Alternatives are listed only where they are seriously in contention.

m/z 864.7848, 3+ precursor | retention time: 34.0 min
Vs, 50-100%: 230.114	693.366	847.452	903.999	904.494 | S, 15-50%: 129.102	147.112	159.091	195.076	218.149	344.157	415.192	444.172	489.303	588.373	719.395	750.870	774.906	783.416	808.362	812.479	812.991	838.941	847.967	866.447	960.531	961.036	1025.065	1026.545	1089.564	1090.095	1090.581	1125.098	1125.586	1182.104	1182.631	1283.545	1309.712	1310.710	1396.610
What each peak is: 129.102 -> y1-H2O, 147.112 -> y1, 218.149 -> y2, 230.114 -> b2, 344.157 -> b3, 415.192 -> b4, 444.172 -> internal-NAEE, 489.303 -> y5, 588.373 -> y6, 719.395 -> y15²⁺, 774.906 -> y16-NH3²⁺, 783.416 -> y16²⁺, 812.479 -> y9-NH3, 838.941 -> y17-NH3²⁺, 847.452 -> y17²⁺, 903.999 -> y18²⁺, 904.494 -> y18²⁺+i, 960.531 -> y19²⁺, 961.036 -> y19²⁺+i, 1025.065 -> y20²⁺, 1089.564 -> y21²⁺, 1125.098 -> y22²⁺, 1182.104 -> y23²⁺, 1309.712 -> y14, 1310.710 -> y14+i
Potential peptides:
- TQNAEEIIQQQTGGAH[Carbamidomethyl]AAVVTAVAK (65%)

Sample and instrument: Proteins were proteolysed with trypsin. Fragmentation was carried out by HCD, with LTQ Orbitrap Elite as the instrument.